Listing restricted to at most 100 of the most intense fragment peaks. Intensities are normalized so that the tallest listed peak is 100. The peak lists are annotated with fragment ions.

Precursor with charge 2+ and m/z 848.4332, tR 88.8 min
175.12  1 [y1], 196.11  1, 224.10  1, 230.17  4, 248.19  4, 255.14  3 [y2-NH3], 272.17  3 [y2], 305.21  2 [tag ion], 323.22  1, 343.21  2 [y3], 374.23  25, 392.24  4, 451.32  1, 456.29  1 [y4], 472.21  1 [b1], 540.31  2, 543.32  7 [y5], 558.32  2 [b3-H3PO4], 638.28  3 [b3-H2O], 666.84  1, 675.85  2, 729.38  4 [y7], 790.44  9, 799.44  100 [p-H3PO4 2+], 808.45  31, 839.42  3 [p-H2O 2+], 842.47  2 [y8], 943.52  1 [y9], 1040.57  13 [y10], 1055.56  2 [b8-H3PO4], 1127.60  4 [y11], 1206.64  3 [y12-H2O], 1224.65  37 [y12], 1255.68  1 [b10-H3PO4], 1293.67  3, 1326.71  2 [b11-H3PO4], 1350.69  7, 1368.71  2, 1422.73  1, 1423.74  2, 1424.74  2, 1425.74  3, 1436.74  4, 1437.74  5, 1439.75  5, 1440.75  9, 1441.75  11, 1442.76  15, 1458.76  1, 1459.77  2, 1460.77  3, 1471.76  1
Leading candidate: [+304.2071]-S[+79.9663]PSPTLGESLAPR, 0.99
Elemental formula: C64[13C]7H120N17[15N]2O26P; Calculated monoisotopic mass: 1694.8565 Da; Precursor error: -2.7 ppm; Order not shown by the fragments: G7-E8

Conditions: Conditions of this sample: fraction: 5. The enzyme used for digestion was trypsin. Precursor fragmentation: HCD.